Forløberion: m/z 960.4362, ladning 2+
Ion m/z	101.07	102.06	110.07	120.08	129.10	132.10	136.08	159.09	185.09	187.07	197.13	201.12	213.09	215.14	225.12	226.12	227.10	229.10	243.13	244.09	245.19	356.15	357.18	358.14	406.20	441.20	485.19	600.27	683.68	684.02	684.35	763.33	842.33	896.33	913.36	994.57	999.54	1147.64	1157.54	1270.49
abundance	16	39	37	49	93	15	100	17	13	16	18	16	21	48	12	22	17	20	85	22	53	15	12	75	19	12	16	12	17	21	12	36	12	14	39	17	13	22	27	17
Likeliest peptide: ELYPMEPEEEANGGEIL, 90%
Mods: none; Elemental formula: C83H126N18O32S; Calculated monoisotopic mass: 1918.8506 Da; Error: +3.8 ppm; Source protein: Proenkephalin-A (Penk, P22005); Location: 116-132; Observed mass: 1918.858 Da; Stretches of unproven order: E1-L2, P4-E6, P7-E15
Fragment matches:
y1 132.10
y2 245.19
y11 1157.54
b2 243.13
b3 406.20
b6 763.33
b2-H2O 225.12
a1 102.06
a2 215.14
int. GGE 244.09
int. EPE 356.15
int. GGEI 357.18
int. PME 358.14
int. EPEE 485.19
Imm-Y 136.08

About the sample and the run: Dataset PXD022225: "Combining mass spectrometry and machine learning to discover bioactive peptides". Material from Mus musculus was analysed. Sample conditions: material: brain; strain: C57BL/KS; genotype: Lepr db/+; health: lean control; time: age 15 weeks. Note that the peptides were measured with no protease digestion. For these spectra the fragmentation method was HCD.